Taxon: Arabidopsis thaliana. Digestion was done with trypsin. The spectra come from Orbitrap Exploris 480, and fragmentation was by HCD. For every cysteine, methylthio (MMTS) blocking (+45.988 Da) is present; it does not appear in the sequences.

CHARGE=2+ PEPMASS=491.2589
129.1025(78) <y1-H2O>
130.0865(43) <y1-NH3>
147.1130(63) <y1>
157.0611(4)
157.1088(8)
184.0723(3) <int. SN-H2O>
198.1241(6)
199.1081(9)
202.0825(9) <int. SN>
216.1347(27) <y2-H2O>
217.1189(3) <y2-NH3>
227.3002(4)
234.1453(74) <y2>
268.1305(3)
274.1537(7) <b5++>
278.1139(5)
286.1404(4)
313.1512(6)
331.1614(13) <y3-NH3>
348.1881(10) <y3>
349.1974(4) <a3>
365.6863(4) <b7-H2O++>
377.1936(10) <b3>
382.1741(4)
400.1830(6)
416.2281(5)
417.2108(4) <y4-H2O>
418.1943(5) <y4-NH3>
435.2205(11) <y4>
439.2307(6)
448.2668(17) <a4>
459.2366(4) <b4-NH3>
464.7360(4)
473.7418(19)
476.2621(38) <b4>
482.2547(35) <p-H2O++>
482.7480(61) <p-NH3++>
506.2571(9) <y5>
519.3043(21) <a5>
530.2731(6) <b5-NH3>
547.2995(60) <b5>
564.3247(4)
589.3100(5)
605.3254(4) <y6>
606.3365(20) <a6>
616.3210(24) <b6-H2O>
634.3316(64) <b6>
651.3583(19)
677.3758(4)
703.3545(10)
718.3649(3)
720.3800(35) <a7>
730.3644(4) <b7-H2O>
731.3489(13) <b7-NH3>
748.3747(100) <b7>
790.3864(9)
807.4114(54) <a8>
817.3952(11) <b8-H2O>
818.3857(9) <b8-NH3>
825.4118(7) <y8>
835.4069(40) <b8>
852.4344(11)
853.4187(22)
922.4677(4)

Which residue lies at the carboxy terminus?
That is lysine (K).

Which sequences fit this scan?
RGYVASNSK 0.99

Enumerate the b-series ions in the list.
b3, b4, b5, b6, b7 and b8.

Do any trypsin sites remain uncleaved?
Missed cleavages: 1; C-terminal to R1.

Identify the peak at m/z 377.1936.
Ion: b3. m/z: 377.1936. Corresponds to the first 3 residues (RGY), charge 1+.